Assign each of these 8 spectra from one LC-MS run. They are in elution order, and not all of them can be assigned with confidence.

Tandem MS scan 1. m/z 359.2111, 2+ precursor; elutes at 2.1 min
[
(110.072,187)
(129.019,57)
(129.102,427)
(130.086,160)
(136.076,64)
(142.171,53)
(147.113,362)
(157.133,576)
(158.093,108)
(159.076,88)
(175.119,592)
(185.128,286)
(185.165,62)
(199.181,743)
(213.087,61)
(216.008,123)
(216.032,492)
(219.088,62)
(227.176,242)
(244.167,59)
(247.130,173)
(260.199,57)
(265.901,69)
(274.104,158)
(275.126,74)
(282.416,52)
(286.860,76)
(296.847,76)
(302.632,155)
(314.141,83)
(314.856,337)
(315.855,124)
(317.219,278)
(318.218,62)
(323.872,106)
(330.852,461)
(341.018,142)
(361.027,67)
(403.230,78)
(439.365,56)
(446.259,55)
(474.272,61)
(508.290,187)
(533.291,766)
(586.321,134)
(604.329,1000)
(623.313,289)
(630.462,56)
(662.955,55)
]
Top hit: IASEGLK (good)
Monoisotopic mass: 716.4069 Da | Intensity explained: 43%
Explained peaks:
mz,ion
129.102,y1-H2O
130.086,y1-NH3
147.113,y1
157.133,a2
185.128,b2
244.167,a3
260.199,y2
274.104,int. SEG
317.219,y3
446.259,y4
533.291,y5
586.321,y6-H2O
604.329,y6

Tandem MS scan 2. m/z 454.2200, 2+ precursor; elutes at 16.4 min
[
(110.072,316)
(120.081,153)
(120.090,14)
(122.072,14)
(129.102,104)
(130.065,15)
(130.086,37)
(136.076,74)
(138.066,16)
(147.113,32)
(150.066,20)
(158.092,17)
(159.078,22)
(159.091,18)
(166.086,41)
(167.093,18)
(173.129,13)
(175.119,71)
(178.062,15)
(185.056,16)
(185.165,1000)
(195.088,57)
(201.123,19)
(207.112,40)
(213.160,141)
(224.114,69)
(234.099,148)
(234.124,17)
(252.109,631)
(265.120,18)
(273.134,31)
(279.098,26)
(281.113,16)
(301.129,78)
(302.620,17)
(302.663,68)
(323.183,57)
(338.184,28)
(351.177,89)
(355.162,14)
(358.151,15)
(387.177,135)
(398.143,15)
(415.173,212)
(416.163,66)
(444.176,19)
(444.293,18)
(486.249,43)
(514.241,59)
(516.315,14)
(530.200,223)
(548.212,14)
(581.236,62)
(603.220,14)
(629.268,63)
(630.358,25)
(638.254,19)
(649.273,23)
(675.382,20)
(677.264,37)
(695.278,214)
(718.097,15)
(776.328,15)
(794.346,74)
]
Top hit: LVGGHYDF (firm)
Monoisotopic mass: 906.4236 Da | Intensity explained: 67% | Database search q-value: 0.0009 | From protein: Carbonic anhydrase (LOC100834303, A0A0Q3GCH7) | Position in protein: 259-266 | Taxon: Brachypodium distachyon
Explained peaks:
mz,ion
110.072,imm. H
120.081,imm. F
136.076,imm. Y
166.086,y1
167.093,int. GH-CO
185.165,a2
195.088,int. GH
213.160,b2
252.109,int. GGH
273.134,int. HY-CO
279.098,int. YD
281.113,y2
301.129,int. HY
351.177,int. VGGH
358.151,int. GHY
415.173,int. GGHY
444.176,y3
581.236,y4
638.254,y5
677.264,y6-H2O
695.278,y6
776.328,y7-H2O
794.346,y7

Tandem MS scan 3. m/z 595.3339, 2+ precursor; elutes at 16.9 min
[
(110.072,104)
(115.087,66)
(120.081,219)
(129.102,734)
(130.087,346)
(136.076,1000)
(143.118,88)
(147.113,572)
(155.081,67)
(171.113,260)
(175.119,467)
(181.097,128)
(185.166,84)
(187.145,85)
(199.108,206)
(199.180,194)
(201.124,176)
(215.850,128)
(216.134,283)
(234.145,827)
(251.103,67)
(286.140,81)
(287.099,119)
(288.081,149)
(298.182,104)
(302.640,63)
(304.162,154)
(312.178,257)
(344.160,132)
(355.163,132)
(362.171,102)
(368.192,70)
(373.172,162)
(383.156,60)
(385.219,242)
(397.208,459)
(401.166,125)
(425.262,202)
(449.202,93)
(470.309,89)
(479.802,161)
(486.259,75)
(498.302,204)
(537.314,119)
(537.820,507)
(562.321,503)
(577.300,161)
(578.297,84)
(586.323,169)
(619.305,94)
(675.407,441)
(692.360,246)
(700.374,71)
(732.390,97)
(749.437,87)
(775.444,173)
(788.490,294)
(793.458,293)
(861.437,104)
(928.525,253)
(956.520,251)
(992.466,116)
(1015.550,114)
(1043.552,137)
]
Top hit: DLRIPPTYSK (firm)
Monoisotopic mass: 1188.6503 Da | Intensity explained: 61% | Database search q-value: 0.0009
Explained peaks:
mz,ion
129.102,y1-H2O
130.087,y1-NH3
136.076,imm. Y
147.113,y1
171.113,int. PT-CO
181.097,int. PT-H2O
199.108,int. PT
201.124,a2
216.134,y2-H2O
234.145,y2
251.103,int. YS
298.182,b5++
344.160,int. PTY-H2O
362.171,int. PTY
368.192,b3-NH3
385.219,b3
397.208,y3
449.202,int. PTYS
470.309,a4
498.302,b4
537.820,y9++
577.300,y5-H2O
586.323,prec-H2O++
692.360,y6
775.444,b7-H2O
793.458,b7
928.525,a8
956.520,b8
1043.552,b9

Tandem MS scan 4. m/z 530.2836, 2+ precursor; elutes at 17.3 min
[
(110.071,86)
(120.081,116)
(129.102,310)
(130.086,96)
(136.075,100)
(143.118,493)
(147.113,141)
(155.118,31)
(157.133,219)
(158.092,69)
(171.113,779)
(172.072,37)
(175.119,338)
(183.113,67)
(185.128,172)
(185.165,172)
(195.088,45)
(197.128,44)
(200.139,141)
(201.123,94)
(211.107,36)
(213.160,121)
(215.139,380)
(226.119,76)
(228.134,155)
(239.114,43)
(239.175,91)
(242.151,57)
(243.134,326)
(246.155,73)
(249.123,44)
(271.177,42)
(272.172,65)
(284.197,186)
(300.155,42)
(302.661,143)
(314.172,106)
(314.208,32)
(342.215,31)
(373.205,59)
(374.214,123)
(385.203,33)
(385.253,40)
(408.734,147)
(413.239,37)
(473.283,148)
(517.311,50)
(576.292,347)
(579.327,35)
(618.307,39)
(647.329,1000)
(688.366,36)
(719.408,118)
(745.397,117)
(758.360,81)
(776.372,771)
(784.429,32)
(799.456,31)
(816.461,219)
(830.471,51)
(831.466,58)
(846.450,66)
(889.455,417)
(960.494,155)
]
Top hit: VALEACVQAR (firm)
Monoisotopic mass: 1058.5543 Da | Intensity explained: 66% | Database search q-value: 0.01
Explained peaks:
mz,ion
143.118,a2
157.133,int. AL-CO
158.092,y1-NH3
171.113,b2
175.119,y1
185.128,int. AL
200.139,int. VQ-CO
215.139,int. LE-CO
228.134,int. VQ
243.134,int. LE
246.155,y2
284.197,b3
314.172,int. ALE
374.214,y3
413.239,b4
473.283,y4
576.292,y5
647.329,y6
758.360,y7-H2O
776.372,y7
889.455,y8
960.494,y9

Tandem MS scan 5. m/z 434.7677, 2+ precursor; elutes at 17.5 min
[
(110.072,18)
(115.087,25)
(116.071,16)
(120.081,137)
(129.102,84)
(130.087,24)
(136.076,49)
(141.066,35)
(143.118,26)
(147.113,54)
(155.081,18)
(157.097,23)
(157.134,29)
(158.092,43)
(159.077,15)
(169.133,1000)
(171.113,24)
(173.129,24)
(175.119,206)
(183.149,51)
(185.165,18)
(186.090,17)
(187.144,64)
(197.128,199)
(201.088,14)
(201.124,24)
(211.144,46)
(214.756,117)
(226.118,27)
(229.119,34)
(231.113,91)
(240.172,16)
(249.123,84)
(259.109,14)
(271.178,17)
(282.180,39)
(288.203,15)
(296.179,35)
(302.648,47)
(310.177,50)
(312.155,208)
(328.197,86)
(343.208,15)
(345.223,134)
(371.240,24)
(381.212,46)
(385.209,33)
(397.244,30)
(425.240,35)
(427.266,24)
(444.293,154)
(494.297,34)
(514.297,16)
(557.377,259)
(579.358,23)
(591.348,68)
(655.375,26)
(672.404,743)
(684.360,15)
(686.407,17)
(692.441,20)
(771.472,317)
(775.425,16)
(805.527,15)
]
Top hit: PVDLVGIR (firm)
Monoisotopic mass: 867.5178 Da | Intensity explained: 72% | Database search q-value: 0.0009 | From protein: Elongation factor Tu (LOC100830133, I1IB68) | Position in protein: 314-321 | Taxon: Brachypodium distachyon
Explained peaks:
mz,ion
129.102,int. VG-CO
143.118,int. GI-CO
157.097,int. VG
158.092,y1-NH3
169.133,a2
171.113,int. GI
175.119,y1
197.128,b2
201.124,int. DL-CO
229.119,int. DL
271.178,y2-NH3
288.203,y2
312.155,b3
328.197,y3-NH3
345.223,y3
385.209,int. DLVG
397.244,a4
425.240,b4
427.266,y4-NH3
444.293,y4
557.377,y5
655.375,y6-NH3
672.404,y6
771.472,y7

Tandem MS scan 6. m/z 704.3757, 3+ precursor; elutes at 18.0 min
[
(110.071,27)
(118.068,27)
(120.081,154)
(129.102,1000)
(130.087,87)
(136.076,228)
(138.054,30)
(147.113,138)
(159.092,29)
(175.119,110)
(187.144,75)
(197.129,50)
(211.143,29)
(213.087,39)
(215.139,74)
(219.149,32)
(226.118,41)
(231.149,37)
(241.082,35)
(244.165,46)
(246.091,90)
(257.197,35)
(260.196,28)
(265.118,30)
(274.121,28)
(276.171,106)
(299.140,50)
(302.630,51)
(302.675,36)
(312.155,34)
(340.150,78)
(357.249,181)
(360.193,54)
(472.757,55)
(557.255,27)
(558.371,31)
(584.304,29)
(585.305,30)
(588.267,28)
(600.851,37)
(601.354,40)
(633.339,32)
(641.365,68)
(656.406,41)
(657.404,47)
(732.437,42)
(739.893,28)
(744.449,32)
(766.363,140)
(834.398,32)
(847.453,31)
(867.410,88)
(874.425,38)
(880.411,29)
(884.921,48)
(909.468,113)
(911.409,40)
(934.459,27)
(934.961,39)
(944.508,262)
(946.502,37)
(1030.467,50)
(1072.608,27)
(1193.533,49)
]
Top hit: FKT[Formyl]EVYDKKPDVFEPLK (fair)
Explained peaks:
mz,ion
120.081,imm. F
129.102,y1-H2O
130.087,y1-NH3
136.076,imm. Y
147.113,y1
260.196,y2
276.171,b2
312.155,int. PDV
357.249,y3
472.757,y8++
584.304,b9++
588.267,int. PDVFE
600.851,y10++
601.354,y10++ 13C
732.437,y6
847.453,y7
909.468,y15-H2O++
911.409,b7
944.508,y8
1072.608,y9

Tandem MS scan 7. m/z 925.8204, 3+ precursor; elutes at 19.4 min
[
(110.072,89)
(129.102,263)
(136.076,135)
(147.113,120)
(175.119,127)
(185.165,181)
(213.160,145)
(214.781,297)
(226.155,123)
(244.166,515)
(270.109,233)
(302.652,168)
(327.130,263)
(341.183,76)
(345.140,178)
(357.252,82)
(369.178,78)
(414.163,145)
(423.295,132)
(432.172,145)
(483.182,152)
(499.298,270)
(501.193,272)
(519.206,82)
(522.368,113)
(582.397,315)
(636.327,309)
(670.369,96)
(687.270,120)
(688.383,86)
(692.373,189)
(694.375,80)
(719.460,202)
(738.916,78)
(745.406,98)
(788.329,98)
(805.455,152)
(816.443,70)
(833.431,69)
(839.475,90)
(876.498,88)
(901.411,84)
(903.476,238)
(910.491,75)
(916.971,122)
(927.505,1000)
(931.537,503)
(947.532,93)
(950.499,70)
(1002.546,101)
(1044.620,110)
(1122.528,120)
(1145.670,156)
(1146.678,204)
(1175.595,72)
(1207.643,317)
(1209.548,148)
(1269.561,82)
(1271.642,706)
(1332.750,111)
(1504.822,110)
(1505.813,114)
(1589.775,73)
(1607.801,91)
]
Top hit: VLENVHIAANKN[Deamidated]TVPGDVSAM[Oxidation]VPGGIR (tentative) / VLENVHIAAN[Deamidated]KNTVPGDVSAM[Oxidation]VPGGIR (speculative)
From protein: Serine hydroxymethyltransferase (LOC100843106, I1GNI8) | Position in protein: 400-426 | Taxon: Brachypodium distachyon
Explained peaks (top candidate):
mz,ion
110.072,imm. H
175.119,y1
185.165,a2
213.160,b2
270.109,int. PGD
369.178,int. VPGD
499.298,y5
636.327,y13++
692.373,b6
694.375,b13-H2O++
745.406,y7
805.455,b7
816.443,y8
839.475,y9-CH4SO
876.498,b8
903.476,y9
947.532,b9
950.499,y19++
1002.546,y10
1207.643,y13-CH4SO
1271.642,y13
1504.822,b14
1505.813,b14 13C

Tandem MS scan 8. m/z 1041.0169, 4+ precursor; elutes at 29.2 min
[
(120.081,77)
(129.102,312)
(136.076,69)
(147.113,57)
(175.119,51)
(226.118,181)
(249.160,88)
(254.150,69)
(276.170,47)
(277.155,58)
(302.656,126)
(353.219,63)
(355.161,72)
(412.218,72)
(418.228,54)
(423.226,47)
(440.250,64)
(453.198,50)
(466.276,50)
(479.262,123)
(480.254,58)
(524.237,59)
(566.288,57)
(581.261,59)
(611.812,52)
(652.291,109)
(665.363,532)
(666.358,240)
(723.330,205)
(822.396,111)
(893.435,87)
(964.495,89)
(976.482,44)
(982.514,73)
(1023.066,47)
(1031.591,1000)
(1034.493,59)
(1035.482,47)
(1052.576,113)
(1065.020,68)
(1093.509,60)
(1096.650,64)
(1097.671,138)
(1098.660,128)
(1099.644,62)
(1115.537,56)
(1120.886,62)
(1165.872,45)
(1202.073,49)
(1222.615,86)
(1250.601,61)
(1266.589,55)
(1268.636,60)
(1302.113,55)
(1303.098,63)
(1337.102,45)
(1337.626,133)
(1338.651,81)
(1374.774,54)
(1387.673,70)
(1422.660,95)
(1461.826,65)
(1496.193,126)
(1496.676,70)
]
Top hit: YIAPEQ[Deamidated]VPVQFGGLFKEDDTEFSTSDAVTELTVKPSSK (speculative) / YIAPEQVPVQFGGLFKEDDTEFSTSDAVTELTVKPSSK picked at isotope +1 (speculative) / YIAPEQVPVQ[Deamidated]FGGLFKEDDTEFSTSDAVTELTVKPSSK (speculative)
Explained peaks (top candidate):
mz,ion
120.081,imm. F
129.102,y1-H2O
136.076,imm. Y
147.113,y1
249.160,a2
277.155,b2
418.228,y4
1387.673,b13

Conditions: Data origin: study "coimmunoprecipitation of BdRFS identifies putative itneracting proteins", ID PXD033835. Sample organism: Brachypodium distachyon. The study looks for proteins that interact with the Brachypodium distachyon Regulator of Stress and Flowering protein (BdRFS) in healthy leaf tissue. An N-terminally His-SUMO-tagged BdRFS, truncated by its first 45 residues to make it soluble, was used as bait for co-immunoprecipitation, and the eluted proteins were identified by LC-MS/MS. Protease for the digest: trypsin. Fragmentation by HCD; spectra measured on Q Exactive HF.